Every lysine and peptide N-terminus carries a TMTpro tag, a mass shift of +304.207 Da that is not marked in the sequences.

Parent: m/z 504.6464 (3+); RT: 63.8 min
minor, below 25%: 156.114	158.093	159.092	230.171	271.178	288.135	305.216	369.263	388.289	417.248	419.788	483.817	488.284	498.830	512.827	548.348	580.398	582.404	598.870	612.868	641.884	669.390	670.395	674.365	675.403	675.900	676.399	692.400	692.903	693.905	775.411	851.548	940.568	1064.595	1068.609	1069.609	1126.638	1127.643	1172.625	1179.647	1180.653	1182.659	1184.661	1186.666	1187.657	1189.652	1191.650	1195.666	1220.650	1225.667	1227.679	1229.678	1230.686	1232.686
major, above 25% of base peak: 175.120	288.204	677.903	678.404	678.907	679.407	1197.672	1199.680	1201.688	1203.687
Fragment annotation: 158.093 [y1-NH3+] | 159.092 [imm. W] | 175.120 [y1+] | 271.178 [y2-NH3+] | 288.204 [y2+] | 305.216 [tag ion] | 369.263 [b1++] | 417.248 [y3+] | 419.788 [b2++] | 488.284 [y4+] | 512.827 [b3++] | 548.348 [b4++] | 612.868 [b5++] | 674.365 [y5+] | 775.411 [y6+]
Hits:
  KTWAEIR: firm, 99%
Elemental formula: C57[13C]14H116N14[15N]4O17
Calculated monoisotopic mass: 1510.9117 Da
Mass error: +3.8 ppm
Protein match: MAP7 domain-containing protein 1 (Map7d1, A2AJI0)
Taxon: Mus musculus

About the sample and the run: Material from Mus musculus was analysed. The peptides come from proteins digested with trypsin. The mass spectrometer used was Orbitrap Exploris 480, with HCD as the fragmentation method.